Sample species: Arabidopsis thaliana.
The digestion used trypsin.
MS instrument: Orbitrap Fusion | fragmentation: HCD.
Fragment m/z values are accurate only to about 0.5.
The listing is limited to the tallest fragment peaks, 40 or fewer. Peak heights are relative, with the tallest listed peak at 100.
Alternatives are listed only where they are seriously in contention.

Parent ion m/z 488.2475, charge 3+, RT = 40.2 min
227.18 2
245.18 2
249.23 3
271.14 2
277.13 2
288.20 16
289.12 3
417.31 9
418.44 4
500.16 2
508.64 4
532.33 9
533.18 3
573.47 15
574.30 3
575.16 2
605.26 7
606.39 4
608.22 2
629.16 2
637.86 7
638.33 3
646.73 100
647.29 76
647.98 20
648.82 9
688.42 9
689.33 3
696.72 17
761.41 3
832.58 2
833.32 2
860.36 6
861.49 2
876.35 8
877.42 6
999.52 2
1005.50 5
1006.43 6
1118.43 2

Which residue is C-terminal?
R (arginine).

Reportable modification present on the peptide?
No modification to report.

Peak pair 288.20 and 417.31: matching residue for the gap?
That is a gap of 129.11, so it matches glutamate (E) (residue mass 129.04).

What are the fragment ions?
mz,ion
288.20,y(2)
417.31,y(3)
532.33,y(4)
533.18,y(4) 13C
573.47,y(10)(2+)
637.86,y(11)-H2O(2+)
646.73,y(11)(2+)
688.42,y(6)
689.33,y(6) 13C
696.72,y(12)(2+)
832.58,b(8)
860.36,y(8)
861.49,y(8) 13C
999.52,y(9)-NH3

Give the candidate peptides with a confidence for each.
AVFERGDGVDELR (99%)

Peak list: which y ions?
y2, y3, y4, y6, y8, y10, y11 and y12.

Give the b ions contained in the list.
b8.